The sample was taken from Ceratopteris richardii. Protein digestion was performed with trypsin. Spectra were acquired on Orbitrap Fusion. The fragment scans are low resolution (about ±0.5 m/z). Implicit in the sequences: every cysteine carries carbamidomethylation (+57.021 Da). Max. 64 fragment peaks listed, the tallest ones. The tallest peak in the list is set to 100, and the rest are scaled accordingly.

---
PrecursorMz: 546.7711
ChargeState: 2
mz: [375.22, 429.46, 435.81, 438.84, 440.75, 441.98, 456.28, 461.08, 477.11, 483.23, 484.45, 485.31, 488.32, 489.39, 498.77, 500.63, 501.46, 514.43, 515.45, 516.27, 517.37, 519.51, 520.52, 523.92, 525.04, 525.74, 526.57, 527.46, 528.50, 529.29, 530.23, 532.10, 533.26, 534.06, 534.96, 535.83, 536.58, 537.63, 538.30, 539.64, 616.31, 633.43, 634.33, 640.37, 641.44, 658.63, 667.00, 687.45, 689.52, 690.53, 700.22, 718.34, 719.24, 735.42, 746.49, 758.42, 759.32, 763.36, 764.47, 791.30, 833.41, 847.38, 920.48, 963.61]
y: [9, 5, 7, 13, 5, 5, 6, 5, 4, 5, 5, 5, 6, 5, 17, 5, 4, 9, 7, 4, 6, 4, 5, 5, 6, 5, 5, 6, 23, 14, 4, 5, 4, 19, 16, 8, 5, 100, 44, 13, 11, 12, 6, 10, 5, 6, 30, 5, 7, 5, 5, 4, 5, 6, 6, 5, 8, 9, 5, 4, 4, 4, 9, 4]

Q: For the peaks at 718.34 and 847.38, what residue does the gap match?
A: That is a gap of 129.04, so it matches glutamate (E) (residue mass 129.04).

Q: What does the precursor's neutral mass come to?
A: 1091.528 Da, which is the difference m/z − 1.00728 multiplied by 2.

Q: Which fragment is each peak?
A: 375.22 (y3+ +EAR), 488.32 (y4+ +L), 616.31 (y5+ +Q), 763.36 (y6+ +M[+15.9949]), 438.84 (y7++ +L), 477.11 (b4+), 718.34 (b6+ +QL), 847.38 (b7+ +E), 537.63 (prec-H2O++), 764.47 (y6+ 13C)

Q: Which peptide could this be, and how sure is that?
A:
1. DTLM[+15.9949]QLEAR [99%]

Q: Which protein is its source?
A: asparagine--tRNA ligase (KP509_03G038800, A0A8T2V370), residues 301 to 309.

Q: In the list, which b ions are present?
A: b4, b6 and b7.

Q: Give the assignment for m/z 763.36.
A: What appears at m/z 763.36 is y6+, namely the last 6 residues (MQLEAR), charge 1+.

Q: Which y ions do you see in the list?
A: y3, y4, y5, y6 and y7.